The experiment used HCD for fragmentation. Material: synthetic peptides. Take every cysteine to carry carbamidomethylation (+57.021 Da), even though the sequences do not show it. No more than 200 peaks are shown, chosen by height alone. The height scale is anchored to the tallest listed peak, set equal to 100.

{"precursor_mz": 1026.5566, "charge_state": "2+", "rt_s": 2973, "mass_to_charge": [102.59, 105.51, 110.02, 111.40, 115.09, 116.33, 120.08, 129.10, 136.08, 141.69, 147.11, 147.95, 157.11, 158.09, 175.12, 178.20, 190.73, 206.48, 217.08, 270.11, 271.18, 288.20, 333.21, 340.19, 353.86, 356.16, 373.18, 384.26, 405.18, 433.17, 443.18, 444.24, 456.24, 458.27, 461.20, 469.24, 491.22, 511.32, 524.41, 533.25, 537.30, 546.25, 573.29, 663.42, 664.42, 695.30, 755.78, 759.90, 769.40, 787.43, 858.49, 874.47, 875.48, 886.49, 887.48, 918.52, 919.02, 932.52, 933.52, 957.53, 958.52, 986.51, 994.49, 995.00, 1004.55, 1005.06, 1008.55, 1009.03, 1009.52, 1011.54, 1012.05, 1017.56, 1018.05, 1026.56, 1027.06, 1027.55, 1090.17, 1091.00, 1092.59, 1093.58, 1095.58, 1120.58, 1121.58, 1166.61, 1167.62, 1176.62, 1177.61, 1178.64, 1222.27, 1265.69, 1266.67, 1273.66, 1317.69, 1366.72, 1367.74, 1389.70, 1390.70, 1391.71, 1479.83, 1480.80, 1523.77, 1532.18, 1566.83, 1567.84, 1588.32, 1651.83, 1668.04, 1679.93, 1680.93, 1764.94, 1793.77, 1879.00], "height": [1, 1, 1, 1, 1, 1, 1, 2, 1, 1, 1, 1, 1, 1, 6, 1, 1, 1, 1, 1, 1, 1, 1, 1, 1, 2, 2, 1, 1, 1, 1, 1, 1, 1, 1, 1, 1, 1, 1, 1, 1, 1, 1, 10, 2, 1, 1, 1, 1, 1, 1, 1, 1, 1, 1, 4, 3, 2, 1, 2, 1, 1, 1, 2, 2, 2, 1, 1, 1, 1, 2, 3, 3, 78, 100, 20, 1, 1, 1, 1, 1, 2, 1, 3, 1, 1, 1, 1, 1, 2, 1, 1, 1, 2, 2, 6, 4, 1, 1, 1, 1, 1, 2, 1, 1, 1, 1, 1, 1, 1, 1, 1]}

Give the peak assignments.
ion	m/z
immonium Y	136.08
y_1-18	157.11
y_1-17	158.09
y_1	175.12
b_2	217.08
int(GPD)	270.11
y_2-17	271.18
y_2	288.20
b_3-17	356.16
b_3	373.18
y_3-17	384.26
b_4-17	469.24
b_5	573.29
y_5	663.42
y_5 isotope	664.42
b_7-18	769.40
b_7	787.43
y_7	875.48
b_8	886.49
y_16^2	918.52
y_16^2 isotope	919.02
y_8	932.52
y_8 isotope	933.52
b_9	957.53
prec-18^2	1017.56
prec^2	1026.56
prec^2 isotope	1027.06
a_10	1092.59
y_9	1095.58
b_10	1120.58
b_10 isotope	1121.58
y_10	1166.61
y_10 isotope	1167.62
b_11	1177.61
y_11	1265.69
y_12	1366.72
y_12 isotope	1367.74
b_13	1389.70
b_13 isotope	1390.70
b_13 2nd isotope	1391.71
y_13	1479.83
y_14	1566.83
y_14 isotope	1567.84
b_15	1651.83
y_15	1679.93
y_15 isotope	1680.93
b_16	1764.94

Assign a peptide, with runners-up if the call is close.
{"SERISLTVAYGPDYVLLR": "confident, 99%"}